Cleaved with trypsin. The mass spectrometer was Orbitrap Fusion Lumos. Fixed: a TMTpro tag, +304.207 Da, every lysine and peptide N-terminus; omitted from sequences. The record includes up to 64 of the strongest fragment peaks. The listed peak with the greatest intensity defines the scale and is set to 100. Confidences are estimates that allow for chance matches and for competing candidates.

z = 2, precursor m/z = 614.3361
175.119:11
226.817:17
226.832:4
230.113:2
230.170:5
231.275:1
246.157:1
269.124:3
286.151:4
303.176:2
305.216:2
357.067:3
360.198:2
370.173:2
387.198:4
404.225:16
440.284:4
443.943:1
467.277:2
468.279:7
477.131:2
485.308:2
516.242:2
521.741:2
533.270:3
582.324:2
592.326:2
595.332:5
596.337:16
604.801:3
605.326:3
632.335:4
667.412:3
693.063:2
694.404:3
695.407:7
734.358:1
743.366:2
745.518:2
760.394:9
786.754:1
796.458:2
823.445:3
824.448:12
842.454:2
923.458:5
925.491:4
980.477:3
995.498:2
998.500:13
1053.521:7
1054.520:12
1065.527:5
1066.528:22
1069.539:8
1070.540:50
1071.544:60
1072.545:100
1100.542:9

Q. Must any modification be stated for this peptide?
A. Nope.

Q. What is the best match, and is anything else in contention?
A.
1) YQVETQR (secure, 99%)

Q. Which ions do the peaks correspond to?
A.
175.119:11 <y1>
226.817:17 <?>
226.832:4 <?>
230.113:2 <?>
230.170:5 <?>
231.275:1 <?>
246.157:1 <?>
269.124:3 <?>
286.151:4 <y2-NH3>
303.176:2 <y2>
305.216:2 <cleaved tag>
357.067:3 <?>
360.198:2 <?>
370.173:2 <?>
387.198:4 <y3-NH3>
404.225:16 <y3>
440.284:4 <a1>
443.943:1 <?>
467.277:2 <?>
468.279:7 <b1>
477.131:2 <?>
485.308:2 <?>
516.242:2 <y4-NH3>
521.741:2 <?>
533.270:3 <y4>
582.324:2 <?>
592.326:2 <?>
595.332:5 <?>
596.337:16 <b2>
604.801:3 <?>
605.326:3 <parent-H2O^2>
632.335:4 <y5>
667.412:3 <a3>
693.063:2 <?>
694.404:3 <?>
695.407:7 <b3>
734.358:1 <?>
743.366:2 <y6-NH3>
745.518:2 <?>
760.394:9 <y6>
786.754:1 <?>
796.458:2 <?>
823.445:3 <?>
824.448:12 <b4>
842.454:2 <?>
923.458:5 <?>
925.491:4 <b5>
980.477:3 <?>
995.498:2 <?>
998.500:13 <?>
1053.521:7 <?>
1054.520:12 <?>
1065.527:5 <?>
1066.528:22 <?>
1069.539:8 <?>
1070.540:50 <?>
1071.544:60 <?>
1072.545:100 <?>
1100.542:9 <?>

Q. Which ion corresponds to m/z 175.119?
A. Peak m/z 175.119 -> y1: the last residue (R), charge 1+.

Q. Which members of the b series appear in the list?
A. b1, b2, b3, b4 and b5.